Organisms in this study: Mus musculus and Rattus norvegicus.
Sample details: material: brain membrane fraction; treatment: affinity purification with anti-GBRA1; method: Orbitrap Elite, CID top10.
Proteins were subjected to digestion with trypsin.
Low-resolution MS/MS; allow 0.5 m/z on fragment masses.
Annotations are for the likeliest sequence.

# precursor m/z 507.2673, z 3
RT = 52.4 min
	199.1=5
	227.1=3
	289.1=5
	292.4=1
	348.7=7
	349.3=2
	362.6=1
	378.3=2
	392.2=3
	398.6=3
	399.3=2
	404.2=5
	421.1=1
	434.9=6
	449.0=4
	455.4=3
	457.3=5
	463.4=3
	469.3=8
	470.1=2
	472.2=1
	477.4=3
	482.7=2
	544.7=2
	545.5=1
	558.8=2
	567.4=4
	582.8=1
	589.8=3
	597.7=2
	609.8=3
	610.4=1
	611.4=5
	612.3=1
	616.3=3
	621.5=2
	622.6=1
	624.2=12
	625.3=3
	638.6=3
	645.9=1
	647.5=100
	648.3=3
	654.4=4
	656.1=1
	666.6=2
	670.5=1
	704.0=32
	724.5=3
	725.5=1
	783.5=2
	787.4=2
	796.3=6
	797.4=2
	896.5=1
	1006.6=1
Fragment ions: b2 (227.1); y2 (289.1); y6++ (398.6); y3 (404.2); y7++ (455.4); b8++ (477.4); y9++ (589.8); b5 (611.4); b5 isotope (612.3); b10++ (616.3); y5 (624.2); y5 isotope (625.3); y10++ (647.5); y11++ (704.0); b6 (724.5); b6 isotope (725.5); y6 (796.3); y6 isotope (797.4); b7 (896.5)
Best candidate: ILDRLLD(cam)GYDNR
Match confidence: 0.90
Other contenders: none
Elemental formula: C65H106N20O22
Calculated mass: 1518.7791 Da
Matched intensity: 68%
Backbone bonds with an ion: 9 of 11
Order not fixed by the main ion series: R4-L5, N11-R12